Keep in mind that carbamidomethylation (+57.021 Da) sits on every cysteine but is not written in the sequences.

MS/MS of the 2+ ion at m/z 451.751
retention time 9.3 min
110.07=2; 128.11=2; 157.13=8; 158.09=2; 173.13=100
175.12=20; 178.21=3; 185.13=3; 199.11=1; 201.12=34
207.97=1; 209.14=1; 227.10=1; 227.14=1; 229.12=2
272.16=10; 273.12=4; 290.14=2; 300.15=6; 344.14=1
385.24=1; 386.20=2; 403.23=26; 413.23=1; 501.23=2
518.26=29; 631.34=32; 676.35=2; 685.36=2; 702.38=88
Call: SLALDIDR
Confidence in the match: 99%
Formula: C38H67N11O14
Calculated mass: 901.4869 Da
Share of listed intensity explained: 96%
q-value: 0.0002
Observed mass: 901.487 Da
Residues the ladder does not order: S1-L2
Annotation: internal LA-28 at 157.13 | y1-17 at 158.09 | a2 at 173.13 | y1 at 175.12 | internal LA at 185.13 | b2 at 201.12 | internal LD at 229.12 | b3 at 272.16 | y2-17 at 273.12 | y2 at 290.14 | internal ALD at 300.15 | internal DID at 344.14 | b4 at 385.24 | y3-17 at 386.20 | y3 at 403.23 | y4-17 at 501.23 | y4 at 518.26 | y5 at 631.34 | y6 at 702.38

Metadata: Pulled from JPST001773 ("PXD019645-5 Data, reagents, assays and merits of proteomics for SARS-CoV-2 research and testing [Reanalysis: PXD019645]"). Deep-scale proteomes of cell line models used in SARS-CoV-2 research (Calu-3, Caco-2, ACE2-transfected A549, Vero E6) and proteome changes upon viral infection of Vero E6 cells, reanalysed here. The digest was prepared with trypsin. Instrument = Orbitrap Fusion Lumos.